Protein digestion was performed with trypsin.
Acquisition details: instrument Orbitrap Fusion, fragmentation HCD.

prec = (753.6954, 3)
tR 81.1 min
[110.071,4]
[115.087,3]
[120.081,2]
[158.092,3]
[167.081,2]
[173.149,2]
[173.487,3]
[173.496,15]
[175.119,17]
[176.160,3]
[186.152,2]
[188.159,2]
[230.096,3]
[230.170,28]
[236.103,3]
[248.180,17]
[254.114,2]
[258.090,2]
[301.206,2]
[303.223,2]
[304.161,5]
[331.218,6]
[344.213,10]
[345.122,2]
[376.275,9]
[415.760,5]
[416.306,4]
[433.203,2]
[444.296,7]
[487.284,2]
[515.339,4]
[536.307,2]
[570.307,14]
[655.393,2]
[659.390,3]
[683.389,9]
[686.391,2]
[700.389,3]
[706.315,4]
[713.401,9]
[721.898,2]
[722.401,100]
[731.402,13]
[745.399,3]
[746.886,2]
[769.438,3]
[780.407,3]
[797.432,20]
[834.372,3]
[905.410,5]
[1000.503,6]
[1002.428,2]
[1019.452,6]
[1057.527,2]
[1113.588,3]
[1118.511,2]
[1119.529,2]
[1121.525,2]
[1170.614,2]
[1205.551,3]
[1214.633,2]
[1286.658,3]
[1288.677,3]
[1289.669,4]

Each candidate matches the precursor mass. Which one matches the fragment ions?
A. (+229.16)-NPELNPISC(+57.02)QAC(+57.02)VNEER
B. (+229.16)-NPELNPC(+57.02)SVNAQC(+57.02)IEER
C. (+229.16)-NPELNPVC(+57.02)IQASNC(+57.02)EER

Answer: B

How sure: 99%
Identified fragments:
158.092 → y1-NH3
175.119 → y1
230.170 → cleaved tag
304.161 → y2
344.213 → b1
345.122 → PC(+57.02)S internal
433.203 → y3
570.307 → b3
655.393 → a4
683.389 → b4
706.315 → y5
769.438 → a5
780.407 → b5-NH3
797.432 → b5
834.372 → y6
905.410 → y7
1002.428 → y8-NH3
1019.452 → y8
1118.511 → y9
1205.551 → y10